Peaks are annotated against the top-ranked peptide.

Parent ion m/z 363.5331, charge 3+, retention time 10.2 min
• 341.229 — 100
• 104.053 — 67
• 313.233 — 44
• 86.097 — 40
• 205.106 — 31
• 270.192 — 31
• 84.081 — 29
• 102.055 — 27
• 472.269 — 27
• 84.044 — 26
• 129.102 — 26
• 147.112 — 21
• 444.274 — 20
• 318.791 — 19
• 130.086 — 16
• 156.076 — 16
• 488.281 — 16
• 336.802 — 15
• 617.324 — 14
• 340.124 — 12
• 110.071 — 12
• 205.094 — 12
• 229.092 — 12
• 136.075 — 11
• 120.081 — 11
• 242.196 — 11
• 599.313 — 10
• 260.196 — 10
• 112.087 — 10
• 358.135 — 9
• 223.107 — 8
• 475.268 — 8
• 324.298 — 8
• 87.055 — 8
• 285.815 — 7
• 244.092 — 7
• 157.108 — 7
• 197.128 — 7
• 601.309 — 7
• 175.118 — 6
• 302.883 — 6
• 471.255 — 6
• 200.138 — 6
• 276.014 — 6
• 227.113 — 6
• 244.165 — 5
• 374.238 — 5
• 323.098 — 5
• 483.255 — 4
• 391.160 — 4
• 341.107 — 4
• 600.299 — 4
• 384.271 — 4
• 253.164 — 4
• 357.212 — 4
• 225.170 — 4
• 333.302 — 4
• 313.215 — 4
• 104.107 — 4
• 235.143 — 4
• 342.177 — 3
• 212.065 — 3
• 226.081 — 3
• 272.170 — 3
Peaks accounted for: imm(E-18) (84.044), imm(K-17) (84.081), imm(L/I) (86.097), imm(N) (87.055), imm(E) (102.055), imm(M) (104.053), imm(R-17) (112.087), y1-18 (129.102), y1-17 (130.086), y1 (147.112), internal EN-18 (226.081), internal NN (229.092), a2 (242.196), internal EN (244.092), b2-17 (253.164), y2 (260.196), b2 (270.192), a3 (313.233), internal ENN-18 (340.124), b3 (341.229), internal NNI (342.177), y3-17 (357.212), internal ENN (358.135), y3 (374.238), a4 (444.274), y4-17 (471.255), b4 (472.269), y4 (488.281), y5-18 (599.313), y5-17 (600.299), b5 (601.309), y5 (617.324)
Possible peptides:
1. RLAMENNIK - confident, 99%
Monoisotopic mass: 1087.5808 Da; Mass error: -3.1 ppm; Share of listed intensity explained: 71%; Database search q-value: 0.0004; Protein's organism: Mus musculus; Neutral mass: 1087.577 Da; Stretches of unproven order: R1-L2

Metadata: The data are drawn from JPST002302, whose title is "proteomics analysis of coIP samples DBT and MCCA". Sampled organism(s): Mus musculus. The sample: treatment: anti-DBT antibody pull-down. Proteins were subjected to digestion with trypsin. Instrument: Q Exactive (fragmentation by HCD).